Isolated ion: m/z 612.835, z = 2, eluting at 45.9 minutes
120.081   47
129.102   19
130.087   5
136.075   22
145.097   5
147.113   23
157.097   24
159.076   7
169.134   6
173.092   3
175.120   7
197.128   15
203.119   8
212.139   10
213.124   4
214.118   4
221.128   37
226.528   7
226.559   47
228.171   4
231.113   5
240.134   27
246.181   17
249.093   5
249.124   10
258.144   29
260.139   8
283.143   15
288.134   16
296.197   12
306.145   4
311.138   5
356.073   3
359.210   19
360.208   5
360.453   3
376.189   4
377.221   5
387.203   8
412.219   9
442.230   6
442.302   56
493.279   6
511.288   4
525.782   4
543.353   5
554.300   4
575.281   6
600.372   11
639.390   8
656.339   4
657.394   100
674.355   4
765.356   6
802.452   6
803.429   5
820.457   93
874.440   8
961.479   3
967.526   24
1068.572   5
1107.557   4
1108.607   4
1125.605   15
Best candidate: VGTFYGGTPVVK - almost certain, 99%
Theoretical neutral mass: 1223.6550 Da
Explained intensity: 75%
Protein match: ATP-dependent RNA helicase SUB2 (FOMPIDRAFT_160980, S8E4A4)
Observed mass: 1223.655 Da
Stretches of unproven order: V1-G2, P9-V10
Peaks accounted for:
mz,ion
657.394,y7+
820.457,y8+
442.302,y4+
120.081,imm(F)
221.128,TF-CO internal
258.144,b3+
240.134,b3-H2O+
967.526,y9+
157.097,b2+
147.113,y1+
136.075,imm(Y)
129.102,a2+
246.181,y2+
288.134,GTF-H2O internal
197.128,PV internal
283.143,FY-CO internal
296.197,PVV internal
600.372,y6+
249.124,TF internal
387.203,b4-H2O+
159.076,GT internal
802.452,y8-H2O+
169.134,PV-CO internal
765.356,b8-H2O+
311.138,FY internal
543.353,y5+
1068.572,y10+
231.113,TF-H2O internal
803.429,y8-NH3+
130.087,y1-NH3+
306.145,GTF internal
228.171,y2-H2O+
525.782,y10-H2O++
554.300,y11-H2O++
961.479,b10-H2O+

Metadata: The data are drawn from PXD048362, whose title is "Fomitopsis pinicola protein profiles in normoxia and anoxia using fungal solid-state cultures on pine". The biological material was derived from Fomitopsis pinicola. The peptides come from proteins digested with trypsin. The instrument in this experiment was Orbitrap Exploris 480.